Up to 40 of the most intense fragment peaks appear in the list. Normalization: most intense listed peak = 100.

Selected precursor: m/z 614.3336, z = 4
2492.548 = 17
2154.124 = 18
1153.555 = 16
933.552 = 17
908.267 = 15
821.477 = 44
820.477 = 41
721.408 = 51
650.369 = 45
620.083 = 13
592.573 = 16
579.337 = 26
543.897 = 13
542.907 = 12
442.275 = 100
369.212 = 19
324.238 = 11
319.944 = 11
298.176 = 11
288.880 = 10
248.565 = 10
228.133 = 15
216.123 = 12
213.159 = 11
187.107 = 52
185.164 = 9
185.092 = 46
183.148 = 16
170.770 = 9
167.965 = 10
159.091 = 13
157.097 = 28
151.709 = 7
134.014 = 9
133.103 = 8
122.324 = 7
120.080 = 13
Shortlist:
1. SPLAMWQAEHVTAVLVAAHPGLR 90%
Formula: C111H176N32O29S; Monoisotopic mass: 2453.3002 Da; Mass error: +2.1 ppm; Intensity explained: 55%; Bond coverage: 10 of 22; Source protein: Porphobilinogen deaminase (hemC, A0A2K8U619); Protein positions: 12-34
Fragment annotation: 157.097 a2; 159.091 imm. W; 185.092 b2; 185.164 internal VL-CO; 213.159 internal VL; 298.176 b3; 369.212 b4; 442.275 y4; 579.337 y5; 592.573 y22⁴⁺; 650.369 y6; 721.408 y7; 820.477 y8; 933.552 y9

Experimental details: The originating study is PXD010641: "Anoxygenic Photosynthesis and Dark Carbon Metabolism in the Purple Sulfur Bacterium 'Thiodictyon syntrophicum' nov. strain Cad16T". The sample was taken from Candidatus Thiodictyon syntrophicum str. Cad16. Sample details: strain: Cad16T; genome: GCA_002813775.1; material: cells from in situ dialysis bag culture; medium: autotrophic Pfennig's medium II; setting: Lake Cadagno chemocline, in situ. enzyme=trypsin. Data were collected with HCD fragmentation on Q Exactive.